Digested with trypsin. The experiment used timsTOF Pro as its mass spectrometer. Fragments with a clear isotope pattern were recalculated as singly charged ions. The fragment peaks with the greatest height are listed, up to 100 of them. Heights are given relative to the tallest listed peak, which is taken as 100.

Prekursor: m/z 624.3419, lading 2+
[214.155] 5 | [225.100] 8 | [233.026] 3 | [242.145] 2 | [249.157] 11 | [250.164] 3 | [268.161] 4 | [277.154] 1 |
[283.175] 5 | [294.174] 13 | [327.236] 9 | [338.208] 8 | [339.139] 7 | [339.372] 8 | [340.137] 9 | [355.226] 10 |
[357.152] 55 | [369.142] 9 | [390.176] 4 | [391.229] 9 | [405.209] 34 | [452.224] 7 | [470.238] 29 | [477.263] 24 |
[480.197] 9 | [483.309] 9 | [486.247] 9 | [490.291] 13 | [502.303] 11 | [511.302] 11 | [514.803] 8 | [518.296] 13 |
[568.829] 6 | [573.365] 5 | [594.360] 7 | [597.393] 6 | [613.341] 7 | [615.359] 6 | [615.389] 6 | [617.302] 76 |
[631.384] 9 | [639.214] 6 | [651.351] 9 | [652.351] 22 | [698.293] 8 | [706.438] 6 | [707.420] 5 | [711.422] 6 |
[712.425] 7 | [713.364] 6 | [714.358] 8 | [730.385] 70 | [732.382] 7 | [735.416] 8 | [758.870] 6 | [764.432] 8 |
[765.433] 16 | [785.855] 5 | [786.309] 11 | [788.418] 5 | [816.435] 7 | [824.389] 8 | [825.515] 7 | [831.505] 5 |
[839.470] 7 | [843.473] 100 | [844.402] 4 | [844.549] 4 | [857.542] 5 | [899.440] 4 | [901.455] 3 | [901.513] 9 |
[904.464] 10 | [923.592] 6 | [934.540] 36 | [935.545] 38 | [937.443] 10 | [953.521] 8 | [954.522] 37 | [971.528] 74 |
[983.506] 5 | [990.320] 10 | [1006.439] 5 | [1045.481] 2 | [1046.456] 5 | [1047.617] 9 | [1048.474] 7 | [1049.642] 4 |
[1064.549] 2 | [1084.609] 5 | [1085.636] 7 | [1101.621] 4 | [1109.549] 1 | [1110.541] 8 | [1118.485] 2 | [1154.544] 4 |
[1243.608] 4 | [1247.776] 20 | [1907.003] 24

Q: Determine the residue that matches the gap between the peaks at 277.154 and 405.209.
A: The gap is 128.055, which matches glutamine (Q), residue mass 128.059.

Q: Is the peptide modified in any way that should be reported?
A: No, there is none to report.

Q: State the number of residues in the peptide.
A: A total of 10 residues.

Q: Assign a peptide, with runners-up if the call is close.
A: YLQIIFLHSN - 99%

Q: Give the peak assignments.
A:
| m/z | ion |
|---|---|
| 843.473 | y7 |
| 617.302 | y5 |
| 971.528 | y8 |
| 730.385 | y6 |
| 357.152 | y3 |
| 405.209 | b3 |
| 470.238 | y4 |
| 477.263 | y8-18^2+ |
| 518.296 | b4 |
| 249.157 | a2 |
| 502.303 | internal QIIF |
| 511.302 | internal IFLH |
| 631.384 | b5 |
| 953.521 | y8-18 |
| 225.100 | internal HS |
| 514.803 | b8^2+ |
| 452.224 | y4-18 |
| 339.139 | y3-18 |
| 713.364 | y6-17 |
| 1084.609 | y9 |
| 277.154 | b2 |

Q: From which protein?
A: Asporin (ASPN, Q9BXN1), residues 313 to 322.

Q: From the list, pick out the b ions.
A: b2, b3, b4, b5 and b8.